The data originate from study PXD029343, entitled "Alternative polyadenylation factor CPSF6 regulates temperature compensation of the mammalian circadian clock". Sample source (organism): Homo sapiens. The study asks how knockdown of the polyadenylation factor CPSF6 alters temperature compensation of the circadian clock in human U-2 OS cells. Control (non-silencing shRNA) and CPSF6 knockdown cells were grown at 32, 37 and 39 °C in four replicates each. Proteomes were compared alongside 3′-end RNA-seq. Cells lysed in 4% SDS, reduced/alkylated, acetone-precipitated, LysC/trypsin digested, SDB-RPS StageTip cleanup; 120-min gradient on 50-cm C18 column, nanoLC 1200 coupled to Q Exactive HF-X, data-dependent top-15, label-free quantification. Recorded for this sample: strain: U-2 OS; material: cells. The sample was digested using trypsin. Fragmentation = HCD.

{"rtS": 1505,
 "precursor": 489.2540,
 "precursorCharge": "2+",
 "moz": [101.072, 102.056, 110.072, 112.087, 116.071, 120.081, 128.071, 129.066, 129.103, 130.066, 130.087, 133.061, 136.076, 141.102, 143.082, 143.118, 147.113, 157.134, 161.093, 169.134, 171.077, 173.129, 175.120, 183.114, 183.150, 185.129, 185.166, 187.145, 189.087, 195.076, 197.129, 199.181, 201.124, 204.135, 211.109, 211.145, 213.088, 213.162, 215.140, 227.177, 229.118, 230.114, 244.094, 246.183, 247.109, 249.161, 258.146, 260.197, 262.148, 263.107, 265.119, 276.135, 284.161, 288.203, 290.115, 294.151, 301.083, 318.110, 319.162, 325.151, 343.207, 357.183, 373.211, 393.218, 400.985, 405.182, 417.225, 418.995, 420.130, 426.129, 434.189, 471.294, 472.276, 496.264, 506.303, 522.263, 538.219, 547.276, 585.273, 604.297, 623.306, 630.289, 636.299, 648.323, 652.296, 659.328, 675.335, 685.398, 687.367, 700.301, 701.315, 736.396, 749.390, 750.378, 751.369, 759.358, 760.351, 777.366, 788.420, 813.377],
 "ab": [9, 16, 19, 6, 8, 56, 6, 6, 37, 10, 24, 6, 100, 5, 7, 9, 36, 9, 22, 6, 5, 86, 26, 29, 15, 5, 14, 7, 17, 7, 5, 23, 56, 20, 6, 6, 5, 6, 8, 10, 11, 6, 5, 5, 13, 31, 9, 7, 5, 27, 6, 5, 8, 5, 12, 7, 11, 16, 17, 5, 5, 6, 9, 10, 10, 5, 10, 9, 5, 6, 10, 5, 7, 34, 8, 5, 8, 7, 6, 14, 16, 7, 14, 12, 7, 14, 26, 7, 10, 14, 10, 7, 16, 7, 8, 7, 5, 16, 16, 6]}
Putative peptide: EVNEIM[Oxidation]VK [good, 90%]
Modifications: oxidation on M6
Formula: C41H72N10O15S
Calculated monoisotopic mass: 976.4899 Da
Precursor mass error: +3.6 ppm
Share of listed intensity explained: 17%
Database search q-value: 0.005
Protein: Mitochondrial 10-formyltetrahydrofolate dehydrogenase (ALDH1L2, Q3SY69)
Protein positions: 433-440
Organism: Homo sapiens
Observed mass: 976.493 Da
Fragment matches:
y1 147.113
y2 246.183
y3 393.218
y4 506.303
y6 749.390
b2 229.118
y1-H2O 129.103
y1-NH3 130.087
b2-H2O 211.109
b3-H2O 325.151
b7-H2O 813.377
a1 102.056
a2 201.124
Probable co-eluting peptide: TSLADDNLK [z=2] - b2 189.087, y2 260.197, b4 373.211, y5 604.297, y6 675.335, y7 788.420